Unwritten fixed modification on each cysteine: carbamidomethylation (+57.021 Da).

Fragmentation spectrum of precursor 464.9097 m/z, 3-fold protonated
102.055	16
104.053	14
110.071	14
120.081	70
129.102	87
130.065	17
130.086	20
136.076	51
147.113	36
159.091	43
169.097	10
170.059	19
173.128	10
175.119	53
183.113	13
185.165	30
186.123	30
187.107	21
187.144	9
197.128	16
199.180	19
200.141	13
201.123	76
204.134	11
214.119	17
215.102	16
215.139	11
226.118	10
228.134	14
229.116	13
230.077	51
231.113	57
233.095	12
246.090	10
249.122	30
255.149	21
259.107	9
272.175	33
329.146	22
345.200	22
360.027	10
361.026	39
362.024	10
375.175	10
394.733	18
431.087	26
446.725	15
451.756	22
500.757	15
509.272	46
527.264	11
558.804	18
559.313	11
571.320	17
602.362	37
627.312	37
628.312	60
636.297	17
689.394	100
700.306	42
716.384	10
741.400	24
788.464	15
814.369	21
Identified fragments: 689.394 y6 | 120.081 Imm-F | 175.119 y1 | 509.272 y9++ | 602.362 y5 | 249.122 a2 | 329.146 internal VDN | 451.756 y8++ | 345.200 y6++ | 394.733 y7++ | 558.804 y10++ | 102.055 a1 | 500.757 y9-NH3++ | 788.464 y7 | 200.141 y3-NH3++ | 259.107 b2-H2O
Putative IDs:
#1 EFVDNVSGEIKR (prob. 99%)
Mods: none; Molecular formula: C60H97N17O21; Bond coverage: 7 of 11; Residues whose order the peaks leave open: E1-F2, G8-K11

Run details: Digestion enzyme: trypsin.